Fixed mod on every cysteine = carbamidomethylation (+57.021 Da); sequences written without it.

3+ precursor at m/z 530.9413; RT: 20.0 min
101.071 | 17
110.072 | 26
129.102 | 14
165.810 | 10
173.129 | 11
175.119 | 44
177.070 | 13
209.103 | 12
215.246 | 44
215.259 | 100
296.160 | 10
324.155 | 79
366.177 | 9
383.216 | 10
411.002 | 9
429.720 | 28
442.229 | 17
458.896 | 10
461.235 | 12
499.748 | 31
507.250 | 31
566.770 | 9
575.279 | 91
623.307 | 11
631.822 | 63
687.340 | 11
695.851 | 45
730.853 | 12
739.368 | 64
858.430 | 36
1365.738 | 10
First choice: LSQLHESRQEAHR
How sure: 0.99
Molecular formula: C65H107N25O22
Calculated monoisotopic mass: 1589.8023 Da
Mass error: -0.1 ppm
Share of listed intensity explained: 50%
Backbone bonds with an ion: 7 of 12
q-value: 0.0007
From protein: Epidermal growth factor receptor substrate 15-like 1 (EPS15L1, Q9UBC2)
Protein positions: 547-559
Organism: Homo sapiens
Fragment ions:
Imm-Q 101.07
Imm-H 110.07
a2 173.13
y1 175.12
internal AH 209.10
y3 383.22
y7^2 442.23
y9-17^2 566.77
y9^2 575.28
y10-17^2 623.31
y10^2 631.82
y11-17^2 687.34
y11^2 695.85
y12-17^2 730.85
y12^2 739.37

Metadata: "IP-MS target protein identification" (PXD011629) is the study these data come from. Recorded for this sample: material: SDS-PAGE gel band of immunoprecipitate; treatment: immunoprecipitation with monoclonal antibody; extract: antibody pull-down, in-gel digest. Protein cleavage by trypsin. Peptide fragmentation: HCD.